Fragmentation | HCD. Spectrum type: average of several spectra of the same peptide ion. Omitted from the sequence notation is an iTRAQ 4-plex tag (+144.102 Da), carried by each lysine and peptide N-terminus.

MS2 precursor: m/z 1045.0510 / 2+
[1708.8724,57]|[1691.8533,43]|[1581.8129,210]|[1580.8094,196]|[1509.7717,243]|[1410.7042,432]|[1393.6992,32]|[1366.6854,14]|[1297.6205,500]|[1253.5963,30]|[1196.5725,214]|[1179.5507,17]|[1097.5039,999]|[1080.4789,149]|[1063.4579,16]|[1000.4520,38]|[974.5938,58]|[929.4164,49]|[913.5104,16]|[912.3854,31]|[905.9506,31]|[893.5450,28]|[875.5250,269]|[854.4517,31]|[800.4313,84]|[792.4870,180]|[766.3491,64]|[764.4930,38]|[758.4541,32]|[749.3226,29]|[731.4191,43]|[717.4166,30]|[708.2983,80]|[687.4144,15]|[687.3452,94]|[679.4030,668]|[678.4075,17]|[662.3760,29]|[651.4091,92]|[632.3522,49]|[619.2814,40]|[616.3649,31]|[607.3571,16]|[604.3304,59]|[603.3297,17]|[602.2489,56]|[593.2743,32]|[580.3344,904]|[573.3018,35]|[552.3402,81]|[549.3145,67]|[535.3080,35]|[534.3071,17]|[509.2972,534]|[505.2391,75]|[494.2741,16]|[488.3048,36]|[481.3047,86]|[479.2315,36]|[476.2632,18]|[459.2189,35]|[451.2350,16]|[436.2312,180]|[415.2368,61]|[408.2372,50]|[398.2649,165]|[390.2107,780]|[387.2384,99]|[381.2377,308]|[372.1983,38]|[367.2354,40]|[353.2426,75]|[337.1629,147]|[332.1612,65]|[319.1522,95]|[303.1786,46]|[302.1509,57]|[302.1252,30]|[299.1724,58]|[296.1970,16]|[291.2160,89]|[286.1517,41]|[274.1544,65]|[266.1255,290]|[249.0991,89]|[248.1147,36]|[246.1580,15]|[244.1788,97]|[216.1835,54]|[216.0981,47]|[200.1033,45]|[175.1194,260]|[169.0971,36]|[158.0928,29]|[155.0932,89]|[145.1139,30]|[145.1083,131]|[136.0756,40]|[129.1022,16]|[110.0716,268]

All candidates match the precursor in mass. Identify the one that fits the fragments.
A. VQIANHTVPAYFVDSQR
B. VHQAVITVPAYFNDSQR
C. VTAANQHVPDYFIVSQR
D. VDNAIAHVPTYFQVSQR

Choose B, VHQAVITVPAYFNDSQR. Matches among the b and y ions: 5 for A, 22 for B, 4 for C and 4 for D.

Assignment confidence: very high
Matched peaks: y9 1097.5039, b4 580.3344, y3 390.2107, b5 679.4030, b3 509.2972, y11 1297.6205, y12 1410.7042, b2 381.2377, HQ internal 266.1255, b7-H2O 875.5250, Imm-H 110.0716, y1 175.1194, y13 1509.7717, y10 1196.5725, y14 isotope 1581.8129, y14 1580.8094, HQAV internal 436.2312, b6 792.4870, y9-NH3 1080.4789, HQA internal 337.1629, tag ion 145.1083, b1 244.1788, a5 651.4091, a3 481.3047, a4 552.3402, PAYFND internal 708.2983, y4 505.2391, a2 353.2426, PAY internal 332.1612, y6 766.3491, b8-H2O 974.5938, QAV internal 299.1724, y15 1708.8724, y5-NH3 602.2489, a1 216.1835, y7 929.4164, SQ internal 216.0981, y2 303.1786, QA internal 200.1033, y15-NH3 1691.8533, y2-NH3 286.1517, y5 619.2814, Imm-Y 136.0756, y3-H2O 372.1983, a6 764.4930, y8 1000.4520, PAYF internal 479.2315, PA internal 169.0971, PAYFN internal 593.2743, y7-NH3 912.3854, b11^2+ 662.3760, y1-NH3 158.0928, y6-NH3 749.3226, y10-NH3 1179.5507